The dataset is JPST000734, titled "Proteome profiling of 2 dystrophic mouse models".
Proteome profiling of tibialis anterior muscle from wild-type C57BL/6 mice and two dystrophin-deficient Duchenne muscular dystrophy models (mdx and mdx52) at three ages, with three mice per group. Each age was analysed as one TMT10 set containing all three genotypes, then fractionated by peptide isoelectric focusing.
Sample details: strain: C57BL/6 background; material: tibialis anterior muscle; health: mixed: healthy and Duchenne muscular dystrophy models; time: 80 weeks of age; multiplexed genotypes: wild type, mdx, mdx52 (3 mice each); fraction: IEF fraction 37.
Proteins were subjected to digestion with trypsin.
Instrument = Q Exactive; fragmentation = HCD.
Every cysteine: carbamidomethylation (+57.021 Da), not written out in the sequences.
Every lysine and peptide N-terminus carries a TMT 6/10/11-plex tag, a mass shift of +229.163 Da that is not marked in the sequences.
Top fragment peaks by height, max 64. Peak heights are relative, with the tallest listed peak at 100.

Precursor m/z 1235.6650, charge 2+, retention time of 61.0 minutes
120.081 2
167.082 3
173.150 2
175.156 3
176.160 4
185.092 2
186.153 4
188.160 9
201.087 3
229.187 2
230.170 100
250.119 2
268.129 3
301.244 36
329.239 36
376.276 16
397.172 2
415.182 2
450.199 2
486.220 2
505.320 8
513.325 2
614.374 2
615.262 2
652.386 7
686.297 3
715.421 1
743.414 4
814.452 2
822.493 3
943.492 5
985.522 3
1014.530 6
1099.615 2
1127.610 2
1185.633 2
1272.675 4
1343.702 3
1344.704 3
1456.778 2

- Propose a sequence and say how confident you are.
  VPSTEAEALASSLM(diox)GLFEK
Assignment confidence: fairly confident, 90%

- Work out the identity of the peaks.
  cleaved tag at 230.170; b(1) at 329.239; a(1) at 301.244; y(1) at 376.276; y(2) at 505.320; y(3) at 652.386; b(8) at 1014.530; b(7) at 943.492; b(5) at 743.414; y(9) at 1272.675; y(6) at 985.522; y(10) 13C at 1344.704; internal EA at 201.087; internal PS-18 at 167.082; y(5) at 822.493; y(10) at 1343.702; internal PSTE at 415.182; b(6) at 814.452; internal PS at 185.092; b(3) at 513.325; y(11) at 1456.778; internal PSTEA at 486.220; y(8) at 1185.633; immonium F at 120.081; internal PSTEAE at 615.262; b(9) at 1127.610; b(4) at 614.374; a(9) at 1099.615; a(5) at 715.421